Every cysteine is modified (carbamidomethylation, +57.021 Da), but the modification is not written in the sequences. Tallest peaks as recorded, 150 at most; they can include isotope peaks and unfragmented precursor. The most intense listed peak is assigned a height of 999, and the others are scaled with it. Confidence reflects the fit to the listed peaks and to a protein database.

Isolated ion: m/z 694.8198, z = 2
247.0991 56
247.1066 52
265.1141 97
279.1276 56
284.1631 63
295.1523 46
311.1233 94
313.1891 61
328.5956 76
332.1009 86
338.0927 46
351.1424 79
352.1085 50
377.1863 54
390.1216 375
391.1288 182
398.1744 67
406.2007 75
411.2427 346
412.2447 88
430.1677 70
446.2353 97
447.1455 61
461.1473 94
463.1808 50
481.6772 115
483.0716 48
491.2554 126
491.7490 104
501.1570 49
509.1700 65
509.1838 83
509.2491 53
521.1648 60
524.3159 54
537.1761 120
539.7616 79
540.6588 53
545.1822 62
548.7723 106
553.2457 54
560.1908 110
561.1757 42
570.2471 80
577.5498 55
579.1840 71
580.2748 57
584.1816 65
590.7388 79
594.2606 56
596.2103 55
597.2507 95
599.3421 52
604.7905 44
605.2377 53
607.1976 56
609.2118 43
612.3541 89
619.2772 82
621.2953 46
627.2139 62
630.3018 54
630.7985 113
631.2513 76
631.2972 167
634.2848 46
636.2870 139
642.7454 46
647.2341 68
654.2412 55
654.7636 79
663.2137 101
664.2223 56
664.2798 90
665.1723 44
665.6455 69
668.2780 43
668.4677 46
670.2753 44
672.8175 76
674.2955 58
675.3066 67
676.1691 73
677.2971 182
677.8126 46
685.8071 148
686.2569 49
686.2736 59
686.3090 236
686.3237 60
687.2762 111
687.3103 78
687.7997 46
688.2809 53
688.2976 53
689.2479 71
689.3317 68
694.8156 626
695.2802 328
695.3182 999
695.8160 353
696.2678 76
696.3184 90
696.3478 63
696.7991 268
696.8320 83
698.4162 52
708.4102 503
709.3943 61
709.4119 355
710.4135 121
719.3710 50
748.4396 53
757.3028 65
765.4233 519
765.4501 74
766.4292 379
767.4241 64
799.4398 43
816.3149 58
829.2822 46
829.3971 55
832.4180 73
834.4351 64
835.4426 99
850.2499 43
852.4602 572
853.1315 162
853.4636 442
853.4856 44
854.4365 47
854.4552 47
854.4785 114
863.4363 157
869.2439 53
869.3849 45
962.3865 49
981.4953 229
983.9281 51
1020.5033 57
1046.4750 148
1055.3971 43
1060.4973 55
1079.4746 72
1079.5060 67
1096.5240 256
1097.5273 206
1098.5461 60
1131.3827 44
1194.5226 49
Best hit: EYDESGPSIVHR (0.99)
Mods: none
Elemental formula: C59H89N17O22
Precursor error: -8.5 ppm
Bond coverage: 8 of 11
Specificity: one end was not made by the enzyme
Fragment ions:
411.2427: y(3)
524.3159: y(4)
708.4102: y(6)
765.4233: y(7)
852.4602: y(8)
981.4953: y(9)
491.2554: y(9)^2
1096.5240: y(10)
548.7723: y(10)^2
630.3018: y(11)^2
537.1761: b(4)
295.1523: y(2)-NH3
834.4351: y(8)-H2O
835.4426: y(8)-NH3
1079.5060: y(10)-NH3
539.7616: y(10)-H2O^2
621.2953: y(11)-H2O^2
390.1216: b(3)-H2O
663.2137: b(6)-H2O
265.1141: a(2)
509.1838: a(4)
685.8071: p-H2O^2
686.3090: p-NH3^2
694.8156: p^2
391.1288: b(3)-H2O iso1
412.2447: y(3) iso1
664.2223: b(6)-H2O iso1
695.3182: p^2 iso1
695.8160: p^2 iso2
696.3184: p^2 iso3
709.4119: y(6) iso1
710.4135: y(6) iso2
766.4292: y(7) iso1
853.4636: y(8) iso1
1097.5273: y(10) iso1

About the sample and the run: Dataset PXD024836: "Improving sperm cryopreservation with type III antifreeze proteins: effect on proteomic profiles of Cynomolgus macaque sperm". Experimental condition: organism: Macaca fascicularis; material: sperm. Proteins were proteolysed with trypsin. The peptides were measured on timsTOF Pro.